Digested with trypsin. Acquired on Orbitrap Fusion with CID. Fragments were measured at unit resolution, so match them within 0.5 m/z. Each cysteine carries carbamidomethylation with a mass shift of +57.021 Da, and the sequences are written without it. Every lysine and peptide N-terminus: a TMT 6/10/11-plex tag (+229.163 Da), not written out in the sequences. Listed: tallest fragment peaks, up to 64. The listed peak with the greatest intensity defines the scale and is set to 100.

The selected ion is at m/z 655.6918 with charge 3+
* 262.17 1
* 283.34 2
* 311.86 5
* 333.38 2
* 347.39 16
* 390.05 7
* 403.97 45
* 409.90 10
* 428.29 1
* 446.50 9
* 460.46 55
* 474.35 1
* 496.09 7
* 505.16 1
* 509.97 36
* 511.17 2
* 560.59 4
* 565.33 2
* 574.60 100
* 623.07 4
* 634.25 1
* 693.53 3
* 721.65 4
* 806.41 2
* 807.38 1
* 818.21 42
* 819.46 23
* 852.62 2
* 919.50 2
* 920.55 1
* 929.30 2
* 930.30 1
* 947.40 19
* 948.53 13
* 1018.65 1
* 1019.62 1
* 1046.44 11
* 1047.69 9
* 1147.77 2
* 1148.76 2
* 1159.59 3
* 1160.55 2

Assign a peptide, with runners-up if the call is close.
VVHGALLVEPSENESR (confidence 0.99)

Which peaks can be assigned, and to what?
283.34 → b3^2
311.86 → b4^2
347.39 → b5^2
403.97 → b6^2
409.90 → y7^2
460.46 → b7^2
509.97 → b8^2
574.60 → b9^2
623.07 → b10^2
693.53 → b5
818.21 → y7
852.62 → b14^2
947.40 → y8
948.53 → y8 M+1
1018.65 → b8
1046.44 → y9
1147.77 → b9
1148.76 → b9 M+1
1159.59 → y10
1160.55 → y10 M+1

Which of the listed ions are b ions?
b3, b4, b5, b6, b7, b8, b9, b10 and b14.

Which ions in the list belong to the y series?
y7, y8, y9 and y10.

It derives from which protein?
glycine dehydrogenase (aminomethyl-transferring) (B0F466), residues 438 to 453; number of other genes with the same peptide: 1.

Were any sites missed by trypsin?
No missed cleavages.